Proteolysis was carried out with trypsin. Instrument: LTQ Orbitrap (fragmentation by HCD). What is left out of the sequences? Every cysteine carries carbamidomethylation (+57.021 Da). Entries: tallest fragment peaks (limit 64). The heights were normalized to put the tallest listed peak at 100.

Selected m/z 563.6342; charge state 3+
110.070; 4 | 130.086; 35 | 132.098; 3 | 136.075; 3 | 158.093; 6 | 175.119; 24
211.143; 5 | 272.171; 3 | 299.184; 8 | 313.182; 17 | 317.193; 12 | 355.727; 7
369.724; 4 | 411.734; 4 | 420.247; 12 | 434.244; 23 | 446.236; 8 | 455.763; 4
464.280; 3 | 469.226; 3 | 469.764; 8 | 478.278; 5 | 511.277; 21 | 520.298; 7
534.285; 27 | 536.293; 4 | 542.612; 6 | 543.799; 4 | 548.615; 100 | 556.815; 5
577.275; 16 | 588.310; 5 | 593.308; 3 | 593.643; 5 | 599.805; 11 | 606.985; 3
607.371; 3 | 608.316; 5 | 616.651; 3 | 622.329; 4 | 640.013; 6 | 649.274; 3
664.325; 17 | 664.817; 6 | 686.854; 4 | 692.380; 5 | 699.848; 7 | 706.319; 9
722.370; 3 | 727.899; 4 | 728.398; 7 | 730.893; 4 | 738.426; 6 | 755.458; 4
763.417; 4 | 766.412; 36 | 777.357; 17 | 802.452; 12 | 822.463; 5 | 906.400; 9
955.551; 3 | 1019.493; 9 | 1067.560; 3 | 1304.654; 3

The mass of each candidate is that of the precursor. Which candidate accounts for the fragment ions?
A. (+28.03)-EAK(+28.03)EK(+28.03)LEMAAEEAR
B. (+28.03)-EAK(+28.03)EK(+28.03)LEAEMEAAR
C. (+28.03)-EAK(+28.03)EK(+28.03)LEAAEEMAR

B
A count of matched b and y ions gives 9 for A, 16 for B and 10 for C.

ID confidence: very likely
Fragment ions: 130.09 -> a1, 158.09 -> y1-NH3, 175.12 -> y1, 299.18 -> y3-H2O, 317.19 -> y3, 446.24 -> y4, 511.28 -> y13 3+, 556.82 -> b9 2+, 577.28 -> y5, 588.31 -> y10 2+, 622.33 -> b10 2+, 686.85 -> b11 2+, 706.32 -> y6, 722.37 -> b12 2+, 730.89 -> y12 2+, 766.41 -> y13 2+, 777.36 -> y7, 906.40 -> y8, 1019.49 -> y9, 1304.65 -> y11